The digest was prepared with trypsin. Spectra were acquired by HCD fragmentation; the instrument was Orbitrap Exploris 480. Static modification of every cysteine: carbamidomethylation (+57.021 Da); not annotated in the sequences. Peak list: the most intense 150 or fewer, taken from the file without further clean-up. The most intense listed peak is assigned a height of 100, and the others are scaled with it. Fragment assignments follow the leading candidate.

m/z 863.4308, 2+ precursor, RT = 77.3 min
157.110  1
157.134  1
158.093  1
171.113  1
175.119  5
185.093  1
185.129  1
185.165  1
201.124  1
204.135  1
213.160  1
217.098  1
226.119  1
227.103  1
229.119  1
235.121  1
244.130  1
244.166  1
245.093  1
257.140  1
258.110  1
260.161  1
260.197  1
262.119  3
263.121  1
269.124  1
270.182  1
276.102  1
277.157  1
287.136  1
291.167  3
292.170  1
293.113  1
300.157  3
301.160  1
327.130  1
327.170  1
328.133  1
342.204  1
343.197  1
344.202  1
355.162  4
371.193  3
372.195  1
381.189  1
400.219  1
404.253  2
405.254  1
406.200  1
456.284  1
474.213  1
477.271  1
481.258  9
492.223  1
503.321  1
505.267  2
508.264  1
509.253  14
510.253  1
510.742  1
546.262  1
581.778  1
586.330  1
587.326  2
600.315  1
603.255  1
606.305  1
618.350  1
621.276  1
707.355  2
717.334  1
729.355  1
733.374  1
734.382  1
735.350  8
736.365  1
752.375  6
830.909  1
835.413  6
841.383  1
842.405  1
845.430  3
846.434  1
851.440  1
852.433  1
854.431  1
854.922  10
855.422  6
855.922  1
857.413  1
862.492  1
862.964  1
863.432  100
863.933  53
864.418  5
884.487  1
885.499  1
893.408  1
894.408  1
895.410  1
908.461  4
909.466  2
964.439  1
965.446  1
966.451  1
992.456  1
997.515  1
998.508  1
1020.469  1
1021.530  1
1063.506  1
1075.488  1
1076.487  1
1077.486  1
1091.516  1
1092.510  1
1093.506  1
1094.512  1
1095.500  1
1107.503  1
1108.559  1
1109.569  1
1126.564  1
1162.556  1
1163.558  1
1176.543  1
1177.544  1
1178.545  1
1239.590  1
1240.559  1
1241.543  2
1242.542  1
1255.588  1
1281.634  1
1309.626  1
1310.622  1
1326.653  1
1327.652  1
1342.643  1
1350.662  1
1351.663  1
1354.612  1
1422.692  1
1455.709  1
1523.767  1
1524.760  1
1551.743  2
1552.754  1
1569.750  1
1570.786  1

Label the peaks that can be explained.
y1 +R 175.12 | y8 997.52 | y9 +E 1126.56 | y10 +E 1255.59 | y11 +S 1342.64 | y12 +L 1455.71 | y14 +GG 1569.75 | b6 600.32 | b7 +E 729.36 | b8 +Q 857.41 | b9 +Y 1020.47 | b9++ 510.74 | b10 +A 1091.52 | b10++ 546.26 | b11 +A 1162.56 | b11++ 581.78 | b12 +F 1309.63 | b13 +L 1422.69 | b14 +E 1551.74 | y1-H2O 157.11 | y1-NH3 158.09 | y2-NH3 287.14 | y3-NH3 400.22 | y7-H2O 851.44 | y9-H2O 1108.56 | a12 1281.63 | precursor-H2O++ 854.43 | precursor-NH3++ 854.92 | precursor++ 863.43 | precursor-NH3++ isotope 855.42 | precursor-NH3++ 2nd isotope 855.92 | precursor++ isotope 863.93 | y9-H2O isotope 1109.57 | b11 isotope 1163.56 | b12 isotope 1310.62 | b14 isotope 1552.75

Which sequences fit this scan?
RGGLSEEQYAAFLER
Reliability: very high
Likely interfering peptide: IADAIM(ox)QACDDVISGK (2+), giving b2 185.13 | y2 204.14 | y3 291.17 | b3 300.16 | b4 371.19 | y4 404.25 | y5 503.32 | y6 618.35 | y7 733.37 | y8 893.41 | y9 964.44 | y10 1092.51